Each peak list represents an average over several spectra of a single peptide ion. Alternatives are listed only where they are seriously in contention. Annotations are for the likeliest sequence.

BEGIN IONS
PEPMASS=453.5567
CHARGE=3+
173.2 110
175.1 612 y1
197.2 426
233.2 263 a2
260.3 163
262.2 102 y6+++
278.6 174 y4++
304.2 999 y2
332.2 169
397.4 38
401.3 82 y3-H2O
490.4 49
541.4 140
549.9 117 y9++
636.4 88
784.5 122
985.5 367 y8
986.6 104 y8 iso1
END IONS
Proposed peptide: LM(ox)LAMLNHDER
Assignment confidence: fairly confident
Alternatives: LMLAM(ox)LNHDER, doubtful
Positional isomers that this scan does not fully resolve.
Order not fixed by the main ion series: L1-M2, A4-M5, L6-N7, H8-D9

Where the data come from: Sampled organism(s): Zea mays. MS2 fragmentation method: HCD. Fragment tolerance: 0.5 m/z.